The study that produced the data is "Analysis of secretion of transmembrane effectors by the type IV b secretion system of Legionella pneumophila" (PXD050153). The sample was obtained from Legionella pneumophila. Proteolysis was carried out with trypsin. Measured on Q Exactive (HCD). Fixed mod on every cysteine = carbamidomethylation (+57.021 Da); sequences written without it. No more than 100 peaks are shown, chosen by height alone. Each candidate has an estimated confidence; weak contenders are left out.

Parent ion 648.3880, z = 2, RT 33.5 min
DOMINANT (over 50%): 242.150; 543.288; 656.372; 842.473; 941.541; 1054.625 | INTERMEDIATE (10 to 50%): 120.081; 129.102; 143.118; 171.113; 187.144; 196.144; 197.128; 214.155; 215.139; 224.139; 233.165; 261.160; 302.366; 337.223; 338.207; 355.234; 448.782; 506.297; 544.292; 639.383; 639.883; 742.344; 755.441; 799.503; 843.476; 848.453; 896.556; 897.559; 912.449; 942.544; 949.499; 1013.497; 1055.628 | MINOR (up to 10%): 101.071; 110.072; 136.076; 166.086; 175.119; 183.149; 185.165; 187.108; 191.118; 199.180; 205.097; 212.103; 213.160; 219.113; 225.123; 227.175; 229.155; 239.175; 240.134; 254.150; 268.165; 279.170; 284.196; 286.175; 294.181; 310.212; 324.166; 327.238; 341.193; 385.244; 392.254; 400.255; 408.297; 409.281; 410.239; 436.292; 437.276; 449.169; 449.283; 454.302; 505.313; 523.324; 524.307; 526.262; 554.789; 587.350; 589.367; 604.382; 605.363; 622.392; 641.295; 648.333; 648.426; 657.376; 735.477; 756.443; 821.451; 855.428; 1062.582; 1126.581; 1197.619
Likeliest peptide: QLIVSVLPSRPS (very strong, 99%)
Mods: none | Calculated mass: 1294.7609 Da | Cleavages seen: 6 of 11 | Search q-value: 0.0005 | Observed mass: 1294.761 Da
Peak identities:
y5 543.288
y6 656.372
y7 755.441
y8 842.473
y9 941.541
y10 1054.625
b2 242.150
b3 355.234
b4 454.302
y3-H2O 341.193
y5-NH3 526.262
b2-H2O 224.139
b2-NH3 225.123
b3-H2O 337.223
b3-NH3 338.207
b4-H2O 436.292
b4-NH3 437.276
b5-H2O 523.324
b5-NH3 524.307
b6-H2O 622.392
b7-H2O 735.477
b11-NH3^2 587.350
a1 101.071
a2 214.155
a3 327.238
p-H2O^2 639.383
int(IV-CO) 185.165
int(VS) 187.108
int(LI-CO) 199.180
int(IV) 213.160
int(LI) 227.175
int(VSV-H2O) 268.165
int(VSV) 286.175
int(VLP) 310.212
y5 M+1 544.292
p-H2O^2 M+1 639.883
y6 M+1 657.376
y7 M+1 756.443
y8 M+1 843.476
y9 M+1 942.544
y10 M+1 1055.628